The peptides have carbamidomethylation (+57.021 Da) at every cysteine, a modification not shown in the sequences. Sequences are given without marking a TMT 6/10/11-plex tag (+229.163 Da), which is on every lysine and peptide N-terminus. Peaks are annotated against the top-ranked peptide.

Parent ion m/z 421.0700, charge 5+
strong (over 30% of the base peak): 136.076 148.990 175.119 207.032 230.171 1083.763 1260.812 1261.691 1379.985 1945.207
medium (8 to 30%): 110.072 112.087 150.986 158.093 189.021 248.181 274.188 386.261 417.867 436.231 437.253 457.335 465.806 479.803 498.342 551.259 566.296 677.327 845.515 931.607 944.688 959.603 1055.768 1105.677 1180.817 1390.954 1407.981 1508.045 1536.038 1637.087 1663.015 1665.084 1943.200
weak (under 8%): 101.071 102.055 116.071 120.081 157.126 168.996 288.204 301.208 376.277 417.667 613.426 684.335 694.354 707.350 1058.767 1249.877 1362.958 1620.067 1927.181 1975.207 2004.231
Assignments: 175.12 = y1+ +R | 274.19 = y2+ +V | 437.25 = y3+ +Y | 566.30 = y4+ +E | 694.35 = y5+ +Q | 944.69 = b2+ +KK | 1407.98 = b6+ | 1536.04 = b7+ +Q | 1665.08 = b8+ +E | 158.09 = y1-NH3+ | 677.33 = y5-NH3+ | 1083.76 = b3-NH3+ | 1180.82 = b4-NH3+ | 1390.95 = b6-NH3+ | 1379.99 = a6+ | 1508.05 = a7+ | 1637.09 = a8+ | 417.67 = parent-NH3^5 | 101.07 = Q immonium | 102.06 = E immonium | 112.09 = R-NH3 immonium | 136.08 = Y immonium | 230.17 = intact tag | 417.87 = parent-NH3^5 13C
Possible peptides:
- KKRPPLQEYVR | near certain, 99%
Modifications: only the fixed ones
Chemical formula: C88[13C]12H168N23[15N]3O22
Theoretical neutral mass: 2100.3140 Da
Mass error: -0.2 ppm
Intensity explained: 41%
Protein match: Regulator of nonsense transcripts 2 (UPF2, Q9HAU5)
Position in protein: 766-776
Organism: Homo sapiens
Measured neutral mass: 2100.314 Da

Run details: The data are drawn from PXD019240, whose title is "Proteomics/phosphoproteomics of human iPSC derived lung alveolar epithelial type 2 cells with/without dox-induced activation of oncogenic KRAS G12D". The sample under study is from Homo sapiens. Sample conditions: strain: iPSC line with NKX2-1 GFP and SFTPC tdTomato reporters; material: iPSC-derived alveolar epithelial type 2 cells; genotype: doxycycline-inducible KRAS G12D in AAVS1; extract: whole proteome; tmt mix: doxycycline vs vehicle. The protease here was trypsin. Spectra from Q Exactive HF-X. Note that fragments of known charge are reported as if singly charged.